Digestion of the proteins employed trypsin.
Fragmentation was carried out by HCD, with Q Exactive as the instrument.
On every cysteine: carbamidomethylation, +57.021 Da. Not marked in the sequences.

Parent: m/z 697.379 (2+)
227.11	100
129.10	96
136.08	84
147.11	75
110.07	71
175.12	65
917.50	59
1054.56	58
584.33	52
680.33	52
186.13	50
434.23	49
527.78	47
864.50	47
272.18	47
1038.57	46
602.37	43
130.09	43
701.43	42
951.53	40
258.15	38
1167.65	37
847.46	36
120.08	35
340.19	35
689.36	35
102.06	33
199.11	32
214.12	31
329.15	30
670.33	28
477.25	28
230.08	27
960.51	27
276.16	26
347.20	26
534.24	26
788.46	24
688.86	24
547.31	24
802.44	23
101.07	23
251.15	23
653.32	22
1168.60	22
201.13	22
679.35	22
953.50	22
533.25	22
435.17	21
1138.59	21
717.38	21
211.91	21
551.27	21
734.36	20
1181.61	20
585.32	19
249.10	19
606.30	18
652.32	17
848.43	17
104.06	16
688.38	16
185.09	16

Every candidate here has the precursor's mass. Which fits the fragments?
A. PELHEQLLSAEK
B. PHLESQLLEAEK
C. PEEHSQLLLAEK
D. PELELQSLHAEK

Answer: A

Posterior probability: 99%
Assigned peaks: 101.07 = immonium Q | 102.06 = immonium E | 110.07 = immonium H | 129.10 = y1-H2O | 130.09 = y1-NH3 | 147.11 = y1 | 199.11 = a2 | 227.11 = b2 | 258.15 = y2-H2O | 276.16 = y2 | 340.19 = b3 | 347.20 = y3 | 434.23 = y4 | 477.25 = b4 | 527.78 = y9²⁺ | 547.31 = y5 | 584.33 = y10²⁺ | 606.30 = b5 | 688.38 = p-H2O²⁺ | 688.86 = p-NH3²⁺ | 689.36 = p-NH3²⁺ iso1 | 734.36 = b6 | 788.46 = y7 | 917.50 = y8 | 960.51 = b8 | 1054.56 = y9 | 1167.65 = y10